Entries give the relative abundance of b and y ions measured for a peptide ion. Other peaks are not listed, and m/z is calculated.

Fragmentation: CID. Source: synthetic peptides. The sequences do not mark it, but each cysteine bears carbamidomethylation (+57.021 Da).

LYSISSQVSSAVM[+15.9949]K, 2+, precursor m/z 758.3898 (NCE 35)
BEGIN PEAKS
1369.667 | 90 b13
1239.625 | 410 y12
1222.631 | 130 b12
1152.593 | 170 y11
1123.563 | 60 b11
1052.526 | 50 b10
1039.509 | 999 y10
965.494 | 130 b9
952.477 | 559 y9
878.462 | 270 b8
865.445 | 220 y8
779.393 | 90 b7
737.386 | 480 y7
701.848 | 70 y13^2+
651.335 | 30 b6
638.318 | 939 y6
620.316 | 330 y12^2+
576.800 | 50 y11^2+
564.303 | 70 b5
551.286 | 430 y5
520.258 | 40 y10^2+
477.271 | 50 b4
464.254 | 180 y4
433.226 | 30 y8^2+
393.217 | 160 y3
364.187 | 110 b3
294.148 | 130 y2
277.155 | 110 b2
END PEAKS

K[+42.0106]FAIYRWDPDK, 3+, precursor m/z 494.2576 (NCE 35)
BEGIN PEAKS
1122.573 | 30 b8
821.467 | 20 b6
667.830 | 80 b10^2+
665.366 | 20 b5
660.299 | 20 y5
655.830 | 200 y10^2+
582.296 | 509 y9^2+
561.790 | 999 b8^2+
546.777 | 100 y8^2+
504.277 | 20 b7^2+
502.302 | 60 b4
474.219 | 60 y4
411.237 | 40 b6^2+
408.704 | 20 y6^2+
389.218 | 160 b3
359.193 | 819 y3
318.181 | 160 b2
262.140 | 30 y2
147.113 | 20 y1
END PEAKS

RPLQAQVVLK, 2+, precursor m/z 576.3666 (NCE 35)
BEGIN PEAKS
1005.620 | 589 b9
995.625 | 110 y9
898.572 | 10 y8
892.536 | 999 b8
793.468 | 549 b7
785.488 | 20 y7
694.399 | 230 b6
657.429 | 20 y6
566.341 | 70 b5
503.314 | 70 b9^2+
498.316 | 20 y9^2+
495.304 | 60 b4
458.334 | 40 y4
446.772 | 300 b8^2+
397.238 | 420 b7^2+
367.245 | 20 b3
359.265 | 90 y3
347.703 | 120 b6^2+
283.674 | 10 b5^2+
260.197 | 210 y2
254.161 | 20 b2
END PEAKS

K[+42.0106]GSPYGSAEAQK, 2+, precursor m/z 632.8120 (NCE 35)
BEGIN PEAKS
1118.511 | 90 b11
1094.511 | 40 y11
1037.490 | 180 y10
990.453 | 40 b10
950.458 | 999 y9
919.416 | 60 b9
853.405 | 80 y8
790.373 | 30 b8
719.336 | 30 b7
690.342 | 370 y7
575.282 | 200 b5
559.759 | 20 b11^2+
547.759 | 110 y11^2+
546.288 | 150 y5
519.249 | 170 y10^2+
495.730 | 20 b10^2+
475.251 | 190 y4
460.211 | 10 b9^2+
427.206 | 30 y8^2+
412.219 | 10 b4
346.208 | 110 y3
345.674 | 20 y7^2+
317.164 | 30 y6^2+
316.656 | 110 b6^2+
315.166 | 500 b3
275.171 | 10 y2
228.134 | 280 b2
END PEAKS

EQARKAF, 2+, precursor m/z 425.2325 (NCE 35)
BEGIN PEAKS
684.379 | 190 b6
613.342 | 228 b5
592.357 | 367 y5
521.319 | 51 y4
485.247 | 76 b4
365.218 | 25 y3
360.711 | 430 y6^2+
342.693 | 999 b6^2+
329.146 | 152 b3
296.682 | 38 y5^2+
258.108 | 38 b2
237.123 | 303 y2
166.086 | 341 y1
END PEAKS

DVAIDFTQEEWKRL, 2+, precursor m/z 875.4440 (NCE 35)
BEGIN PEAKS
1535.785 | 60 y12
1464.748 | 130 y11
1462.685 | 20 b12
1351.664 | 889 y10
1334.590 | 160 b11
1236.637 | 599 y9
1148.511 | 90 b10
1089.569 | 619 y8
1019.468 | 70 b9
988.521 | 370 y7
890.425 | 30 b8
860.462 | 350 y6
817.930 | 949 y13^2+
809.897 | 619 b13^2+
768.396 | 999 y12^2+
762.367 | 110 b7
732.878 | 400 y11^2+
731.420 | 350 y5
676.336 | 460 y10^2+
661.319 | 70 b6
618.822 | 529 y9^2+
602.377 | 450 y4
545.288 | 60 y8^2+
514.251 | 100 b5
494.764 | 10 y7^2+
416.298 | 120 y3
399.224 | 100 b4
288.203 | 130 y2
286.140 | 200 b3
END PEAKS

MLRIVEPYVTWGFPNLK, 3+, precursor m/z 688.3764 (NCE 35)
BEGIN PEAKS
1202.660 | 80 b10
1101.613 | 130 b9
1061.578 | 20 y9
1002.544 | 130 b8
962.509 | 250 y8
959.008 | 220 b16^2+
909.999 | 40 y15^2+
902.466 | 30 b15^2+
861.462 | 350 y7
845.445 | 110 b14^2+
839.481 | 60 b7
831.948 | 20 y14^2+
796.918 | 260 b13^2+
775.406 | 50 y13^2+
742.428 | 170 b6
725.872 | 50 y12^2+
723.384 | 330 b12^2+
675.382 | 999 y6
661.351 | 230 y11^2+
618.361 | 330 y5
613.385 | 120 b5
612.824 | 50 y10^2+
601.834 | 430 b10^2+
551.310 | 370 b9^2+
531.293 | 60 y9^2+
514.317 | 50 b4
501.776 | 80 b8^2+
481.758 | 210 y8^2+
471.293 | 390 y4
431.235 | 100 y7^2+
420.244 | 40 b7^2+
401.233 | 40 b3
374.240 | 20 y3
371.718 | 20 b6^2+
338.195 | 20 y6^2+
260.197 | 30 y2
END PEAKS

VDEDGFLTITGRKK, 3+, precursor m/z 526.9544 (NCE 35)
BEGIN PEAKS
740.394 | 579 y13^2+
716.875 | 80 b13^2+
702.462 | 20 y6
682.880 | 999 y12^2+
663.262 | 10 b6
618.359 | 180 y11^2+
589.378 | 30 y5
560.846 | 290 y10^2+
532.335 | 20 y9^2+
488.330 | 20 y4
459.172 | 90 b4
431.309 | 10 y3
402.259 | 20 y7^2+
344.145 | 20 b3
244.669 | 10 y4^2+
216.158 | 10 y3^2+
215.103 | 120 b2
END PEAKS